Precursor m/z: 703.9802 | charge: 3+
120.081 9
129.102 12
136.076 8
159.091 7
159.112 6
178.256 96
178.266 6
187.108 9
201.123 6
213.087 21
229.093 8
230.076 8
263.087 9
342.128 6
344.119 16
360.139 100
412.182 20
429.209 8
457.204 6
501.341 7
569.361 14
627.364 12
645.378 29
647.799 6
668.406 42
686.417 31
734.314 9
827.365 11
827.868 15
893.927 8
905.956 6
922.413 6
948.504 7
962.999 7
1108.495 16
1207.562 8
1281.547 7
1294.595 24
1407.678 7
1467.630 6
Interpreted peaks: 136.076 Y immonium; 159.091 W immonium; 229.093 b3; 263.087 y2; 342.128 y3-H2O; 344.119 b4; 360.139 y3; 429.209 a5; 457.204 b5; 734.314 y12^2; 827.365 y14^2; 827.868 y14^2 M+1; 1281.547 y11; 1467.630 y12
Possible identities:
  GGNDLSVWDYAHQHGIPDE - 90%
PTMs: none
Precursor error: -0.0 ppm
Bonds covered: 7 of 18
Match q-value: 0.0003
Protein match: Cathepsin Z (CTSZ, Q9UBR2)

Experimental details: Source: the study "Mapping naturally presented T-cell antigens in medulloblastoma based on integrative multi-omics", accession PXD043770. Sample source (organism): Homo sapiens. Conditions of this sample: material: brain tumor tissue; clinical group: medulloblastoma; extract: HLA class II immunoprecipitation (Tü39 and L243). The peptides under study were measured in the absence of a protease digestion step. MS/MS on Orbitrap Fusion Lumos, fragmentation by HCD.